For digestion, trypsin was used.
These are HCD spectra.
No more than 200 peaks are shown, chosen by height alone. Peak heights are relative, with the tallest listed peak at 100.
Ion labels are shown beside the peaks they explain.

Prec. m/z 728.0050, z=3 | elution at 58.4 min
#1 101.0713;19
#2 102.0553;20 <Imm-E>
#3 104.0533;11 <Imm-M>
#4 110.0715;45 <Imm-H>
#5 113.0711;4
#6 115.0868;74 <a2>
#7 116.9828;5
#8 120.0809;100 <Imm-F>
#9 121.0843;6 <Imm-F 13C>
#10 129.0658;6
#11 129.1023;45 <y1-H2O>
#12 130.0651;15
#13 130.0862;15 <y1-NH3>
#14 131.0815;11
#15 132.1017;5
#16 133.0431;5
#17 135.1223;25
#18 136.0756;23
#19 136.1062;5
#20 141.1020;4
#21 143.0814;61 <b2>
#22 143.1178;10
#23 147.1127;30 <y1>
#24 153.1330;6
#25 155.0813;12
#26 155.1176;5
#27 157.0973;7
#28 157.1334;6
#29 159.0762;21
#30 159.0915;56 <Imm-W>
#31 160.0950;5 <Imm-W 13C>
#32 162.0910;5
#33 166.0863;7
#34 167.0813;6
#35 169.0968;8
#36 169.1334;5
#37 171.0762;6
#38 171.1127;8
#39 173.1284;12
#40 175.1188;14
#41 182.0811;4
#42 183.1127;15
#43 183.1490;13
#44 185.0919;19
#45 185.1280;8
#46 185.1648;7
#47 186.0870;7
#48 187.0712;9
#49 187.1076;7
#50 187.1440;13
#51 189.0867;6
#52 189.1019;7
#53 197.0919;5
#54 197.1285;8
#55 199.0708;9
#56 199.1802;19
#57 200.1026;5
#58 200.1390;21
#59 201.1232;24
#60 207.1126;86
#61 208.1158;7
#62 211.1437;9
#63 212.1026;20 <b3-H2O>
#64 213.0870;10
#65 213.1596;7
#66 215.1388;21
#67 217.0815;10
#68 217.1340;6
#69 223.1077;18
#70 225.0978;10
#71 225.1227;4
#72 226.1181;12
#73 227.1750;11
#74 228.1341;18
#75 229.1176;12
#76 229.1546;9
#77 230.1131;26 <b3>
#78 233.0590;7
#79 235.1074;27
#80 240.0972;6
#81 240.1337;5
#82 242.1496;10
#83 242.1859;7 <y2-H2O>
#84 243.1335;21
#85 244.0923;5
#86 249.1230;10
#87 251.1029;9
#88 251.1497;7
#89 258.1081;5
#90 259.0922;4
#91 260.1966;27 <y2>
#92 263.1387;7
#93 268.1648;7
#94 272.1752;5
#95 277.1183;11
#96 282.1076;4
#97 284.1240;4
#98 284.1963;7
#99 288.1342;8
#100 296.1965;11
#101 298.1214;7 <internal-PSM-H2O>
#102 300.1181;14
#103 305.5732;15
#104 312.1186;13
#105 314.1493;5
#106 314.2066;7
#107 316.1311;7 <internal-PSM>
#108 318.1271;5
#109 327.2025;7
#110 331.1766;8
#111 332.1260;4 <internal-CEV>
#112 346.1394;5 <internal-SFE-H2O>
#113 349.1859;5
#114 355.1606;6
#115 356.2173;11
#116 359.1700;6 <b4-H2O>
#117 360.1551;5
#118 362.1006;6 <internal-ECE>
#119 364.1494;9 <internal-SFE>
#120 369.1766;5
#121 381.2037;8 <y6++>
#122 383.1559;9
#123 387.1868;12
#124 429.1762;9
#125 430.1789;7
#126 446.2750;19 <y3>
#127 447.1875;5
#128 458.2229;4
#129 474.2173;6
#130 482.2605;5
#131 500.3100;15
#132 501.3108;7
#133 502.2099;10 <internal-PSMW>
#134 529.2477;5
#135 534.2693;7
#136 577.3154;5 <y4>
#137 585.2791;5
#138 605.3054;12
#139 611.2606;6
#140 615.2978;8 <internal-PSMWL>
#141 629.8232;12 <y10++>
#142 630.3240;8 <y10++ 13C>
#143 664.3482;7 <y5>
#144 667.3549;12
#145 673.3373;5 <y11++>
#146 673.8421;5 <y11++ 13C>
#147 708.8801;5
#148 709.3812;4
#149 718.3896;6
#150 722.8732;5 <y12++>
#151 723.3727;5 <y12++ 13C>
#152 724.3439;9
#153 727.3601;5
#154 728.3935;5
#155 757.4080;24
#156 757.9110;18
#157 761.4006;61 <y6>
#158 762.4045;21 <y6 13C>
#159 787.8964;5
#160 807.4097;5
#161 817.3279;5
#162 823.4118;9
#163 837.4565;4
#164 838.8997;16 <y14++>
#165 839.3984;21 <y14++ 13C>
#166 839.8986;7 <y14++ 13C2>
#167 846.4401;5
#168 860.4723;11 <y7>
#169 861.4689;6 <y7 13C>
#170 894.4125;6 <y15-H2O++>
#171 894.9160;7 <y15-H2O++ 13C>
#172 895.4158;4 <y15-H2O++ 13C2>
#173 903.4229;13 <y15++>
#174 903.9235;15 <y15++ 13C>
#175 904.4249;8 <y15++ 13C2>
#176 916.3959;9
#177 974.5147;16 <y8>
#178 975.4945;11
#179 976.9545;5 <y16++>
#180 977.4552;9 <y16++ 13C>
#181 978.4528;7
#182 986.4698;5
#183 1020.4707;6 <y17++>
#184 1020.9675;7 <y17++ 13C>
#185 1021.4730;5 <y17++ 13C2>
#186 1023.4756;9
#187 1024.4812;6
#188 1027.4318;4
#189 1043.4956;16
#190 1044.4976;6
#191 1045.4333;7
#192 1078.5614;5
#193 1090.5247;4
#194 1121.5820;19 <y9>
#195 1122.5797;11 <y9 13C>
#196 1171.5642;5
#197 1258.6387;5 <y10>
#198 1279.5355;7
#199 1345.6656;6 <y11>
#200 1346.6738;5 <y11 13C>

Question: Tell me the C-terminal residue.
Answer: The residue is lysine (K).

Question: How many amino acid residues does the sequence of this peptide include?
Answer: A total of 19 residues.

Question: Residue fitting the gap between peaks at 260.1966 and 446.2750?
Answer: Gap 186.0784: tryptophan (W), residue mass 186.0793.

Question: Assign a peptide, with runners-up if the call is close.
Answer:
1. AASFECEVSHFNVPSMWLK	0.99

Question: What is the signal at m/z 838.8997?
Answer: The ion observed at m/z 838.8997 is y14++. It represents the last 14 residues (CEVSHFNVPSMWLK), charge 2+.

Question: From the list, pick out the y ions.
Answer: y1, y2, y3, y4, y5, y6, y7, y8, y9, y10, y11, y12, y14, y15, y16 and y17.